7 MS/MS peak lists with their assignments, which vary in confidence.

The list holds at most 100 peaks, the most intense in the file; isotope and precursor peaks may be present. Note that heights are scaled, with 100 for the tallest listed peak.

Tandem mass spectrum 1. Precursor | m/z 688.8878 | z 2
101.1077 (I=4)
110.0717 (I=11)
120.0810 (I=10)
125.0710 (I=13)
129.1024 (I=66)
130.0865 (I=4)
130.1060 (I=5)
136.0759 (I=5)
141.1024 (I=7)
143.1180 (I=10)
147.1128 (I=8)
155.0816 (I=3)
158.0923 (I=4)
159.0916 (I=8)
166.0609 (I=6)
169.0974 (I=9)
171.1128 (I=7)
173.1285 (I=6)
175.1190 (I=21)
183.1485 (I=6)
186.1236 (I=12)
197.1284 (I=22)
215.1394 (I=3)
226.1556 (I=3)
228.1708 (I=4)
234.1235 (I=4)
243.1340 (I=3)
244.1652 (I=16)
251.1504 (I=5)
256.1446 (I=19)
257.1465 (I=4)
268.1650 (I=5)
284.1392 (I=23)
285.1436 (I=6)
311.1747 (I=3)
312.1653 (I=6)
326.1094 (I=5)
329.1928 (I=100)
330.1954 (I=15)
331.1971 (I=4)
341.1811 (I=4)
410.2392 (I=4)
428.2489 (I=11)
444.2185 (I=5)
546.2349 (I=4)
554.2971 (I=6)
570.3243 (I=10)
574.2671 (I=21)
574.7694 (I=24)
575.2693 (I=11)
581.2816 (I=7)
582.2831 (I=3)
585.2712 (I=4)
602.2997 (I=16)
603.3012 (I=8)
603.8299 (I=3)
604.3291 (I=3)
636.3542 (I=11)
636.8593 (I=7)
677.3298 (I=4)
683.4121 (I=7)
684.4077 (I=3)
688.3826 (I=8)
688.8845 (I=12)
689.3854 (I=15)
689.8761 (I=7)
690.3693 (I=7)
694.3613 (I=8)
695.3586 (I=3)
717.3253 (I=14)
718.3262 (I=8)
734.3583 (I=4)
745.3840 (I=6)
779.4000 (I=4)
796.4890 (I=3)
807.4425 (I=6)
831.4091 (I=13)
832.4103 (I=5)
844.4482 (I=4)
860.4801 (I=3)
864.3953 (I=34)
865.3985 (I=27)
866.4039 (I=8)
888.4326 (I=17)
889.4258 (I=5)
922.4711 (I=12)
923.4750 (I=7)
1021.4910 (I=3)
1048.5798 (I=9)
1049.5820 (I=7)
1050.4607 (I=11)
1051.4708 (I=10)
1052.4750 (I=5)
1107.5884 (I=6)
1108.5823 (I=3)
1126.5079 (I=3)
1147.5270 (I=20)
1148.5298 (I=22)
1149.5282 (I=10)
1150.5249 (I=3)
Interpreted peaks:
m/z 175.1190: y1 +R
m/z 329.1928: y3 +PG
m/z 444.2185: y4 +D
m/z 581.2816: y5 +H
m/z 694.3613: y6 +I
m/z 807.4425: y7 +I
m/z 922.4711: y8 +D
m/z 1107.5884: y9 +K(+57.02)
m/z 554.2971: y9(2+)
m/z 603.8299: y10(2+) +V
m/z 171.1128: b2 +GI
m/z 570.3243: b5 +VK(+57.02)D
m/z 683.4121: b6 +I
m/z 796.4890: b7 +I
m/z 1048.5798: b9 +HD
m/z 158.0923: y1-NH3
m/z 312.1653: y3-NH3
m/z 677.3298: y6-NH3
m/z 143.1180: a2
m/z 688.8845: prec(2+)
m/z 110.0717: immonium H
m/z 330.1954: y3+i
m/z 331.1971: y3+2i
m/z 582.2831: y5+i
m/z 604.3291: y10(2+)+i
m/z 689.3854: prec(2+)+i
m/z 695.3586: y6+i
m/z 923.4750: y8+i
m/z 1049.5820: b9+i
m/z 1108.5823: y9+i
Top candidate: GIVK(+57.02)DIIHDPGR [moderate]
Observed mass: 1375.761 Da

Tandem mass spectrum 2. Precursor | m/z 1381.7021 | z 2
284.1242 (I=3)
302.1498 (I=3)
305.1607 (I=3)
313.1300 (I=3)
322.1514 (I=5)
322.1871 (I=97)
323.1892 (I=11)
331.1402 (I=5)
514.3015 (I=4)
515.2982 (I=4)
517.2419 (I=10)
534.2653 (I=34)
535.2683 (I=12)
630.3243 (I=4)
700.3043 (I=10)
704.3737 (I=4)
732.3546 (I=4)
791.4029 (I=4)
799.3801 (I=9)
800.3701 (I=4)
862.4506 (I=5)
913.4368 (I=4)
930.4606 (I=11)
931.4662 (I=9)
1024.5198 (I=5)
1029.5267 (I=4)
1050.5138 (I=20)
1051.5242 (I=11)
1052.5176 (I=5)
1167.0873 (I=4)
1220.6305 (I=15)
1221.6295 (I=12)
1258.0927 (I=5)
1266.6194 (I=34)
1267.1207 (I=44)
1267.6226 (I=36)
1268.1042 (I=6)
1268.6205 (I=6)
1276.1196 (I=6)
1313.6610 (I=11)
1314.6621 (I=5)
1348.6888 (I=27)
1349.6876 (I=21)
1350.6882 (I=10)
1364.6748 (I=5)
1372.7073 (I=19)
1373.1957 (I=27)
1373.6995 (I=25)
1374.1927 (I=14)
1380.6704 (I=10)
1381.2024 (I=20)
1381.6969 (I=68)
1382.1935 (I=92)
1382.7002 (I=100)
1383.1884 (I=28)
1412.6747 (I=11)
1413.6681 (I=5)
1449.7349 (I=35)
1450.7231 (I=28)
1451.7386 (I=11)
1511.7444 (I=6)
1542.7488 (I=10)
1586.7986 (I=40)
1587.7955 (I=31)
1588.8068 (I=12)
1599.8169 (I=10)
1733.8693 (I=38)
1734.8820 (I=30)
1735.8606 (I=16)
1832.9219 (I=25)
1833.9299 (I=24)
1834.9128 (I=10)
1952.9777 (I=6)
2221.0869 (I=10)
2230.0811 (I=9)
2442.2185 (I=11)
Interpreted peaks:
m/z 322.1871: y2 +FR
m/z 534.2653: y4 +PD
m/z 704.3737: y6 +GI
m/z 791.4029: y7 +S
m/z 862.4506: y8 +A
m/z 1050.5138: y10 +ST
m/z 1220.6305: y12 +GI
m/z 1348.6888: y14 +GA
m/z 1449.7349: y15 +T
m/z 1586.7986: y16 +H
m/z 1733.8693: y17 +F
m/z 1832.9219: y18 +V
m/z 930.4606: b8
m/z 1029.5267: b9 +V
m/z 1313.6610: b11 +FH
m/z 1542.7488: b14 +TGA
m/z 1599.8169: b15 +G
m/z 305.1607: y2-NH3
m/z 517.2419: y4-NH3
m/z 630.3243: y5-NH3
m/z 913.4368: b8-NH3
m/z 1372.7073: prec-H2O(2+)
m/z 1381.6969: prec(2+)
m/z 323.1892: y2+i
m/z 535.2683: y4+i
m/z 931.4662: b8+i
m/z 1051.5242: y10+i
m/z 1221.6295: y12+i
m/z 1314.6621: b11+i
m/z 1349.6876: y14+i
m/z 1350.6882: y14+2i
m/z 1382.1935: prec(2+)+i
m/z 1382.7002: prec(2+)+2i
m/z 1587.7955: y16+i
m/z 1588.8068: y16+2i
m/z 1734.8820: y17+i
m/z 1833.9299: y18+i
Top candidate: (+43.01)-LVWQSSSVVFHTGAGISTASGIPDFR [very low]
Observed mass: 2761.390 Da

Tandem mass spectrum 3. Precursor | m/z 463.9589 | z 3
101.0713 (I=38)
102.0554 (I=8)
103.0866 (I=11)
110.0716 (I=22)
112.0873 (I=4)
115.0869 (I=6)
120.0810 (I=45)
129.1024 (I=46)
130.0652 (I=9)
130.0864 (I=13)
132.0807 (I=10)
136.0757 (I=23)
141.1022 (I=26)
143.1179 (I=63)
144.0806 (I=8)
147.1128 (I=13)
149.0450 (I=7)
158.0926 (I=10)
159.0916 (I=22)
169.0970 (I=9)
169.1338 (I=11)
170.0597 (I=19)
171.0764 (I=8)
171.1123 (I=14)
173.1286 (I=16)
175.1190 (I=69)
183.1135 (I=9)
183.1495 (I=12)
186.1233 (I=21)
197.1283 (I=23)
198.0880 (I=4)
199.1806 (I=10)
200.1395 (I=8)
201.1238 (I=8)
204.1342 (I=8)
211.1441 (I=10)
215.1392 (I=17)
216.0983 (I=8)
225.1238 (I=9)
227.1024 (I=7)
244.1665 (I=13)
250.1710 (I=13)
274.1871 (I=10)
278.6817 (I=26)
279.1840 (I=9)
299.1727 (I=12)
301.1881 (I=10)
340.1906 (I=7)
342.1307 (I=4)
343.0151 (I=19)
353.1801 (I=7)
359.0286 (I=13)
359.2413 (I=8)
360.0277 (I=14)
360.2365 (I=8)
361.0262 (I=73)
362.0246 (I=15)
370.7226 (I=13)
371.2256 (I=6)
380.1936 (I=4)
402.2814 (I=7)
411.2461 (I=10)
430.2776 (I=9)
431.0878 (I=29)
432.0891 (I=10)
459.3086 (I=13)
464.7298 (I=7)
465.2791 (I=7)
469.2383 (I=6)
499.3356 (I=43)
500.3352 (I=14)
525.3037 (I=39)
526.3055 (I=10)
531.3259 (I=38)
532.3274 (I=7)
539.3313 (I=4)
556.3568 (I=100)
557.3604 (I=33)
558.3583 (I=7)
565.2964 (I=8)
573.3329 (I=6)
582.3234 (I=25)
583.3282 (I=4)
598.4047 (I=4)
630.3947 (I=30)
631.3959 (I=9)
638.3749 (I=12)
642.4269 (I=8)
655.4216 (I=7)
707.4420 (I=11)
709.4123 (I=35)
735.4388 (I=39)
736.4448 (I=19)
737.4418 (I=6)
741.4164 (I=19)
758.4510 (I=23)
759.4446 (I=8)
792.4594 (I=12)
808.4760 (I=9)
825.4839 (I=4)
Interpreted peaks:
m/z 175.1190: y1 +R
m/z 360.2365: y2 +K(+57.02)
m/z 459.3086: y3 +V
m/z 556.3568: y4 +P
m/z 278.6817: y4(2+)
m/z 655.4216: y5 +V
m/z 186.1233: b2 +KG
m/z 525.3037: b5 +PEL
m/z 735.4388: b7 +PL
m/z 158.0926: y1-NH3
m/z 539.3313: y4-NH3
m/z 169.0970: b2-NH3
m/z 707.4420: a7
m/z 102.0554: immonium E
m/z 112.0873: immonium R-NH3
m/z 279.1840: y4(2+)+i
m/z 526.3055: b5+i
m/z 557.3604: y4+i
m/z 558.3583: y4+2i
m/z 736.4448: b7+i
m/z 737.4418: b7+2i
Top candidate: KGPELPLVPVK(+57.02)R [low] or KGPE(+57.02)LPLVPVKR [very low]
The peaks do not settle the modification site.
Observed mass: 1388.855 Da

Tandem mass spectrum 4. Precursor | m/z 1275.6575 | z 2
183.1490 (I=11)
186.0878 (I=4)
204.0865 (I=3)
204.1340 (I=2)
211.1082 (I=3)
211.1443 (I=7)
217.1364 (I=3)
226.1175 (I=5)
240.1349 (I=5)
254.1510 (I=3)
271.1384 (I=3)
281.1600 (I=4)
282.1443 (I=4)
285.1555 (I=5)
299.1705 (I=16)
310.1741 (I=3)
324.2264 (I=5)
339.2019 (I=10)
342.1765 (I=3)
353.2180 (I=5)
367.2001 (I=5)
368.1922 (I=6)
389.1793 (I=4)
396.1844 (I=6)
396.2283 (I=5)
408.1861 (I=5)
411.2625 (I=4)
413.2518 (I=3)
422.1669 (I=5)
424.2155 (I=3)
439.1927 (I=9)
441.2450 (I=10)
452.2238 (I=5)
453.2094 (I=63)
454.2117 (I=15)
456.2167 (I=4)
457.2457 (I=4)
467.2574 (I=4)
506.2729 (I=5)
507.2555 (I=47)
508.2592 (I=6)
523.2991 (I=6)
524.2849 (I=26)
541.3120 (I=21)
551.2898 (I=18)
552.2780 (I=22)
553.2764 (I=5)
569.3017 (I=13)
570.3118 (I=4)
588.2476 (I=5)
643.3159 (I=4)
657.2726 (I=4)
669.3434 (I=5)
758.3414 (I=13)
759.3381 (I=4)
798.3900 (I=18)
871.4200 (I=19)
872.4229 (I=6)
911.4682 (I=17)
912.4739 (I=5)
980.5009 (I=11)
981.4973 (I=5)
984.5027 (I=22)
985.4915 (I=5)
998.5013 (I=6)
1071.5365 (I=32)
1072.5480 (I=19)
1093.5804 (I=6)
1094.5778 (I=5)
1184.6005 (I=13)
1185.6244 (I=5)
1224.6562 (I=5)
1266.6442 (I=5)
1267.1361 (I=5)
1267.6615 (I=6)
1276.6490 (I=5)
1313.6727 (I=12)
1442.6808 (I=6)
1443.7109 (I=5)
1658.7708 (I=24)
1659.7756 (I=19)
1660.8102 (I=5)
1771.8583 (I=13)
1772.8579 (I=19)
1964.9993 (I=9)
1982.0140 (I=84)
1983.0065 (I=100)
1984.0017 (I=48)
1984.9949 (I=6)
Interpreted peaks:
m/z 310.1741: y2 +YK
m/z 457.2457: y3 +F
m/z 643.3159: y4 +E(+57.02)
m/z 758.3414: y5 +D
m/z 871.4200: y6 +L
m/z 984.5027: y7 +L
m/z 1071.5365: y8 +S
m/z 1184.6005: y9 +L
m/z 1313.6727: y10 +E
m/z 1442.6808: y11 +E
m/z 1658.7708: y13 +SE
m/z 1771.8583: y14 +L
m/z 1982.0140: y16 +PI
m/z 186.0878: b2 +QG
m/z 299.1705: b3 +L
m/z 569.3017: b6 +NGV
m/z 1964.9993: y16-NH3
m/z 281.1600: b3-H2O
m/z 282.1443: b3-NH3
m/z 396.1844: b4-NH3
m/z 452.2238: b5-H2O
m/z 453.2094: b5-NH3
m/z 551.2898: b6-H2O
m/z 552.2780: b6-NH3
m/z 541.3120: a6
m/z 1266.6442: prec-H2O(2+)
m/z 183.1490: internal PI-CO
m/z 211.1443: internal PI
m/z 254.1510: internal GVP
m/z 271.1384: internal NGV
m/z 285.1555: internal GLN
m/z 324.2264: internal PIL
m/z 342.1765: internal GLNG
m/z 368.1922: internal NGVP
m/z 411.2625: internal PILS
m/z 669.3434: internal PILSEE
m/z 454.2117: b5-NH3+i
m/z 553.2764: b6-NH3+i
m/z 759.3381: y5+i
m/z 872.4229: y6+i
m/z 1072.5480: y8+i
m/z 1267.1361: prec-H2O(2+)+i
m/z 1659.7756: y13+i
m/z 1772.8579: y14+i
m/z 1983.0065: y16+i
m/z 1984.0017: y16+2i
m/z 1984.9949: y16+3i
Top candidate: QGLNGVPILSEEELSLLDE(+57.02)FYK [moderate]
Observed mass: 2549.300 Da

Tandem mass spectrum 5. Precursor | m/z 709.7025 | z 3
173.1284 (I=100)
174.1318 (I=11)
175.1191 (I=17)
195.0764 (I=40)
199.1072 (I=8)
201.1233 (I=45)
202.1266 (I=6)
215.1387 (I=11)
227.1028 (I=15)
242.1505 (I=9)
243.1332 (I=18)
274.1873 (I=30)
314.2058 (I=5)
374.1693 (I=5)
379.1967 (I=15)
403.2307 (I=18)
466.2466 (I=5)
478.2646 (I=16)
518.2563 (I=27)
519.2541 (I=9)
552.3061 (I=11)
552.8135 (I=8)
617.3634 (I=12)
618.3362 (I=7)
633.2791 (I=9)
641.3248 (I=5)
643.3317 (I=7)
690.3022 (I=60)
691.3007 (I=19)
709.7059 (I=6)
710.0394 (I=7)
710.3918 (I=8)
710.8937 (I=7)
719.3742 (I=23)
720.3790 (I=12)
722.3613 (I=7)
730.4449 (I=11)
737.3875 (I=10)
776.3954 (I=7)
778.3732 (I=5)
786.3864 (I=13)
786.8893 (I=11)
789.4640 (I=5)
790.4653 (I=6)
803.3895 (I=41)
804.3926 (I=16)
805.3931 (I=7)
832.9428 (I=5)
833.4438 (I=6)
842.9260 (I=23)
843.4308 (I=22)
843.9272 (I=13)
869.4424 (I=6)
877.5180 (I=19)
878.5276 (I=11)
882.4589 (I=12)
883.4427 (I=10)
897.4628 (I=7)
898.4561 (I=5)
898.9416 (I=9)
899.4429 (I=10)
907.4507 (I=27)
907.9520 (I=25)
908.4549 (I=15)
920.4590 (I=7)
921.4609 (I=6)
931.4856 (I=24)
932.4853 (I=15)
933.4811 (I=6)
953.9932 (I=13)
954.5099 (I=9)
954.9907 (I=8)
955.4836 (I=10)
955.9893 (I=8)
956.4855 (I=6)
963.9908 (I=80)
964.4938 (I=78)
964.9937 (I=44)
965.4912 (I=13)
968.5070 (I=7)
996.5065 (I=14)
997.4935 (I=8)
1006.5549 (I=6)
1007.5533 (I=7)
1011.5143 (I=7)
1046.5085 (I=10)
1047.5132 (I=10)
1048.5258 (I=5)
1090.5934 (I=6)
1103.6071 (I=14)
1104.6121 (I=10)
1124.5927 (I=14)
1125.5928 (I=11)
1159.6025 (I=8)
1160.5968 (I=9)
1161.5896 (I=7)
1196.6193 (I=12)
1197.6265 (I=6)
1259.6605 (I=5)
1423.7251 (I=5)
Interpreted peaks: no ion series assigned
Top candidate: not identified
Observed mass: 2126.086 Da

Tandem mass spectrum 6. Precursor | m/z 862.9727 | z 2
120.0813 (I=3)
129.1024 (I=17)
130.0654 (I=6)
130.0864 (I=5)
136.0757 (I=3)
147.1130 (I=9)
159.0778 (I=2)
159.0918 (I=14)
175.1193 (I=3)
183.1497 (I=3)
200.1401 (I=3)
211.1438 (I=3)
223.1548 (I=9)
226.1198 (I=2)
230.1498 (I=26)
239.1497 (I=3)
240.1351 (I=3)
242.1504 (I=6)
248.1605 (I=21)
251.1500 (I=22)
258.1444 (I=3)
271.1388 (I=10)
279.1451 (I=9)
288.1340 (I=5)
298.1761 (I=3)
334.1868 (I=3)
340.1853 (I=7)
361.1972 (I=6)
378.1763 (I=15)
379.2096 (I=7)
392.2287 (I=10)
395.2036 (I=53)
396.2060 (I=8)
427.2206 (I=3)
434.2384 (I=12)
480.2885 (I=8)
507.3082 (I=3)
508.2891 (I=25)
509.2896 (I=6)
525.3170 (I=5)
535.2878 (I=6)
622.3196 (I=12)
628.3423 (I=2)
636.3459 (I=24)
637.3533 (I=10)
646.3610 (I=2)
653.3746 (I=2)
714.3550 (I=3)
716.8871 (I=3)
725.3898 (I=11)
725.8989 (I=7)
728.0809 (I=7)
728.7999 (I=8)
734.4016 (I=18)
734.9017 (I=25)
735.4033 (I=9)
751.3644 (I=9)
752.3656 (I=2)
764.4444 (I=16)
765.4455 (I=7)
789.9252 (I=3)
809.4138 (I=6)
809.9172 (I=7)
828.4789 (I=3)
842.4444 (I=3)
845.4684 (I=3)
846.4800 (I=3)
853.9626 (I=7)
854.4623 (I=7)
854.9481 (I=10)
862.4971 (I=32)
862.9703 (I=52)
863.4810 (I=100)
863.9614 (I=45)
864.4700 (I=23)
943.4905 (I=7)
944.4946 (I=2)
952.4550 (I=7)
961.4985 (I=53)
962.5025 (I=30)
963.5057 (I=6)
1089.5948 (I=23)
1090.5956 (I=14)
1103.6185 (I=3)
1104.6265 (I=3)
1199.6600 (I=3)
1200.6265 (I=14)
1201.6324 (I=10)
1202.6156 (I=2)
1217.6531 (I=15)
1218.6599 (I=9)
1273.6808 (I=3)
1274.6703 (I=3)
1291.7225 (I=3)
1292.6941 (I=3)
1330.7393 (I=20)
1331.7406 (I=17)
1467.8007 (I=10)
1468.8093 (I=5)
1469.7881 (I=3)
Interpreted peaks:
m/z 147.1130: y1 +K
m/z 248.1605: y2 +T
m/z 434.2384: y3 +W
m/z 535.2878: y4 +T
m/z 622.3196: y5 +S
m/z 751.3644: y6 +E
m/z 961.4985: y8 +PL
m/z 1089.5948: y9 +K
m/z 1217.6531: y10 +Q
m/z 1330.7393: y11 +L
m/z 1467.8007: y12 +H
m/z 734.4016: y12(2+)
m/z 258.1444: b2 +(+57.02)-SL
m/z 395.2036: b3 +H
m/z 508.2891: b4 +L
m/z 636.3459: b5 +Q
m/z 764.4444: b6 +K
m/z 1103.6185: b9 +PLE
m/z 646.3610: b11(2+) +ST
m/z 789.9252: b13(2+) +WT
m/z 129.1024: y1-H2O
m/z 130.0864: y1-NH3
m/z 943.4905: y8-H2O
m/z 1200.6265: y10-NH3
m/z 725.3898: y12-H2O(2+)
m/z 240.1351: b2-H2O
m/z 1273.6808: b11-H2O
m/z 230.1498: a2
m/z 853.9626: prec-H2O(2+)
m/z 862.9703: prec(2+)
m/z 183.1497: internal PL-CO
m/z 211.1438: internal PL
m/z 223.1548: internal LH-CO
m/z 242.1504: internal LQ
m/z 251.1500: internal LH
m/z 288.1340: internal TW
m/z 340.1853: internal PLE
m/z 379.2096: internal HLQ
m/z 427.2206: internal PLES
m/z 507.3082: internal HLQK
m/z 159.0918: immonium W
m/z 396.2060: b3+i
m/z 509.2896: b4+i
m/z 637.3533: b5+i
m/z 734.9017: y12(2+)+i
m/z 735.4033: y12(2+)+2i
m/z 752.3656: y6+i
m/z 765.4455: b6+i
m/z 854.4623: prec-H2O(2+)+i
m/z 944.4946: y8-H2O+i
m/z 962.5025: y8+i
m/z 963.5057: y8+2i
m/z 1090.5956: y9+i
m/z 1104.6265: b9+i
m/z 1201.6324: y10-NH3+i
m/z 1218.6599: y10+i
m/z 1331.7406: y11+i
m/z 1468.8093: y12+i
Top candidate: (+57.02)-SLHLQKPLESTWTK [moderate]
Observed mass: 1723.931 Da

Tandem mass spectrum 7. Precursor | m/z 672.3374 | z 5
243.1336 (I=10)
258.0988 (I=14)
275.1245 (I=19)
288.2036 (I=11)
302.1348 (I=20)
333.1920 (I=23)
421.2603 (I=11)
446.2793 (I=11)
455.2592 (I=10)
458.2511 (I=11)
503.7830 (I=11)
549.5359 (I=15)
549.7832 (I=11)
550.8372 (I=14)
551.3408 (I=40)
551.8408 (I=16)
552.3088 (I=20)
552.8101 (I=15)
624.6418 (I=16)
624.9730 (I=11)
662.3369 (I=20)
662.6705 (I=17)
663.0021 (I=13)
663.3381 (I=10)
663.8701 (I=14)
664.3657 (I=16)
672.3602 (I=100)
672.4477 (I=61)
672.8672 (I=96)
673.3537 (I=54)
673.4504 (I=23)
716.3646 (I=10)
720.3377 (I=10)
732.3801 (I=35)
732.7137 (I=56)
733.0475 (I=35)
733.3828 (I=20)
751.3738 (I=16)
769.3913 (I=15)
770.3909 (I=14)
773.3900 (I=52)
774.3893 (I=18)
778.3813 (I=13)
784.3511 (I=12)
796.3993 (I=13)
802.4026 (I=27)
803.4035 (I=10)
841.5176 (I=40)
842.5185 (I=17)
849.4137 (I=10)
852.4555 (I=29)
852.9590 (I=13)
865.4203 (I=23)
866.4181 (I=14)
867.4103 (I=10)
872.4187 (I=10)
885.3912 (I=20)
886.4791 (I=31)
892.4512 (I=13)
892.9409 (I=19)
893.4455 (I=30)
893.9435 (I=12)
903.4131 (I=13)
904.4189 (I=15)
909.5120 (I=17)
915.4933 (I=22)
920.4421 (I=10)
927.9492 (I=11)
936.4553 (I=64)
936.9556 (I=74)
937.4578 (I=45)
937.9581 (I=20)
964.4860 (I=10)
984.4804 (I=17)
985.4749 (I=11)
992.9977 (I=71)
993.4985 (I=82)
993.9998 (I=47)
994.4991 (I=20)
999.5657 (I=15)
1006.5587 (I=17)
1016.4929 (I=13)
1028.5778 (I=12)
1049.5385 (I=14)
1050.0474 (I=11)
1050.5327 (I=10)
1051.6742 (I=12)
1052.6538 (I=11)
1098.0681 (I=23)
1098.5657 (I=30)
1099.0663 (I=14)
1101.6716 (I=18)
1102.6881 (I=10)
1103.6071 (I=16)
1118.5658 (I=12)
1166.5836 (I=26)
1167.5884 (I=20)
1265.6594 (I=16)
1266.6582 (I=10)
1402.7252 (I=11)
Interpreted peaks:
m/z 751.3738: y6
m/z 865.4203: y7 +N
m/z 964.4860: y8 +V
m/z 1166.5836: y10 +TT
m/z 1265.6594: y11 +V
m/z 1402.7252: y12 +H
m/z 849.4137: y15(2+) +SAH
m/z 892.9409: y16(2+) +S
m/z 936.4553: y17(2+) +S
m/z 624.6418: y17(3+)
m/z 992.9977: y18(2+) +I
m/z 662.3369: y18(3+)
m/z 1049.5385: y19(2+) +I
m/z 1098.0681: y20(2+) +P
m/z 732.3801: y20(3+)
m/z 302.1348: b3 +TAE
m/z 927.9492: y17-NH3(2+)
m/z 984.4804: y18-NH3(2+)
m/z 903.4131: b10-H2O
m/z 1016.4929: b11-H2O
m/z 624.9730: y17(3+)+i
m/z 662.6705: y18(3+)+i
m/z 663.0021: y18(3+)+2i
m/z 663.3381: y18(3+)+3i
m/z 732.7137: y20(3+)+i
m/z 733.0475: y20(3+)+2i
m/z 733.3828: y20(3+)+3i
m/z 866.4181: y7+i
m/z 893.4455: y16(2+)+i
m/z 893.9435: y16(2+)+2i
m/z 904.4189: b10-H2O+i
m/z 936.9556: y17(2+)+i
m/z 937.4578: y17(2+)+2i
m/z 937.9581: y17(2+)+3i
m/z 993.4985: y18(2+)+i
m/z 993.9998: y18(2+)+2i
m/z 994.4991: y18(2+)+3i
m/z 1050.0474: y19(2+)+i
m/z 1098.5657: y20(2+)+i
m/z 1099.0663: y20(2+)+2i
m/z 1167.5884: y10+i
m/z 1266.6582: y11+i
Top candidate: TAELSGSSSTLEPIISSSAHHVTTVNSTNC(+57.02)K(+14.02)K [moderate] or TAELSGSSSTLEPIISSSAHHVTTVNSTNC(+57.02)KK(+14.02) [very low]
The peaks do not settle the modification site.
Observed mass: 3356.651 Da

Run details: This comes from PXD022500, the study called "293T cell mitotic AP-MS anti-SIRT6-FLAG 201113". The sample material stems from Homo sapiens. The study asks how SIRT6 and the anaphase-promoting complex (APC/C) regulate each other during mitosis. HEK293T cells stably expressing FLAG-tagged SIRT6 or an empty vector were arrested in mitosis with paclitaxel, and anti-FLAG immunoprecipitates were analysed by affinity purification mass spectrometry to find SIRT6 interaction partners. Experimental condition: strain: HEK293T; material: cells; treatment: paclitaxel (mitotic arrest); time: mitosis; medium: DMEM with 10% fetal bovine serum; extract: anti-FLAG immunoprecipitation, in-gel digest. Digestion protease: trypsin. The mass spectrometer used was Q Exactive HF, with HCD as the fragmentation method.